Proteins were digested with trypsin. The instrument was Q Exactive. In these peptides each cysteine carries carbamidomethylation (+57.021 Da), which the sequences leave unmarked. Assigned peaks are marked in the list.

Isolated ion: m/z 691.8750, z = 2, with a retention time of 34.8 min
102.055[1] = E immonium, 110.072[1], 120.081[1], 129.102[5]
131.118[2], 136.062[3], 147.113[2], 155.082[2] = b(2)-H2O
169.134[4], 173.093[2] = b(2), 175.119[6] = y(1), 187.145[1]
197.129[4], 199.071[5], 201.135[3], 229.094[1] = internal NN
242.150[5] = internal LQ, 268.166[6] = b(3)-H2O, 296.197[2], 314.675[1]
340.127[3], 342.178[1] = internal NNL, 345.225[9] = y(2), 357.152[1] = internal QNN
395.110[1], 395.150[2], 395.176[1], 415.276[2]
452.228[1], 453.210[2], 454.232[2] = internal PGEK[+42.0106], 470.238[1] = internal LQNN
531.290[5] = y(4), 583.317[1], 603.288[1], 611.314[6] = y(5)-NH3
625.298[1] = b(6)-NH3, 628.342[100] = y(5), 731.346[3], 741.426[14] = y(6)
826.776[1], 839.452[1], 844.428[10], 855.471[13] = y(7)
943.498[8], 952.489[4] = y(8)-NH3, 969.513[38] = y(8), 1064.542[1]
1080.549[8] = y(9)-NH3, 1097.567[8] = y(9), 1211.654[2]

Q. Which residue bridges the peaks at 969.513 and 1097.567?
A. A gap of 128.054 fits glutamine (Q), residue mass 128.059.

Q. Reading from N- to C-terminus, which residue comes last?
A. R = arginine.

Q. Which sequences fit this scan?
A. ATLQNNLPGEK[+42.0106]R
Conf.: 90%
Other candidates: n/a

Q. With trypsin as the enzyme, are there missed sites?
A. No, none.